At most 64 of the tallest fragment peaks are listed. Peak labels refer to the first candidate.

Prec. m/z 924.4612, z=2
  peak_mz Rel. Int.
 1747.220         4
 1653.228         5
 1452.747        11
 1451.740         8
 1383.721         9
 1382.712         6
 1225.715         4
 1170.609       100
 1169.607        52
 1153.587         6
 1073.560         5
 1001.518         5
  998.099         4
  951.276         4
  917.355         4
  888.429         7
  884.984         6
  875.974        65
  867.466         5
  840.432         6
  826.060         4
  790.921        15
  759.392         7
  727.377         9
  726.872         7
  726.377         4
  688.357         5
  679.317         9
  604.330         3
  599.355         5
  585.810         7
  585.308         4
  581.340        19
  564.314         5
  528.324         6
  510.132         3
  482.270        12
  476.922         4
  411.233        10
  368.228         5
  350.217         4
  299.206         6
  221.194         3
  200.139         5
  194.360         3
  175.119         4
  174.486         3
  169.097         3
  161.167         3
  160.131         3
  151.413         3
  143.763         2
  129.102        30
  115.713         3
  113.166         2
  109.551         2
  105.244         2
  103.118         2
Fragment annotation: 175.119 is y(1)+ | 528.324 is y(4)+ | 688.357 is y(5)+ | 759.392 is y(6)+ | 888.429 is y(7)+ | 1001.518 is y(8)+ | 1169.607 is y(10)+ | 585.308 is y(10)++ | 1382.712 is y(12)+ | 299.206 is b(3)+ | 679.317 is b(6)+ | 1451.740 is y(13)-H3PO4+ | 726.377 is y(13)-H3PO4++ | 368.228 is b(4)-H3PO4+ | 482.270 is b(5)-H3PO4+ | 581.340 is b(6)-H3PO4+ | 726.872 is y(13)-H3PO4++ isotope | 727.377 is y(13)-H3PO4++ 2nd isotope | 1383.721 is y(12)+ isotope | 1452.747 is y(13)-H3PO4+ isotope
Peptide matches:
  VAKS(ph)NVPALEAC(cam)PQKR, probability 99%
Mods: phosphorylation on S4 and carbamidomethylation on C12 | Elemental formula: C75H131N24O26PS | Precursor mass error: -2.5 ppm | Residues the ladder does not order: V1-K3, N5-V6, P7-A8, P13-K15

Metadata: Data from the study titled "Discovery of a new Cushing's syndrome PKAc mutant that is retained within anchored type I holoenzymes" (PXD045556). Species in the dataset: Escherichia coli and Homo sapiens. Sample details: material: purified recombinant PKA catalytic subunit; genotype: PKAc W196G; method: nano-LC C18, Orbitrap Fusion, HCD DDA.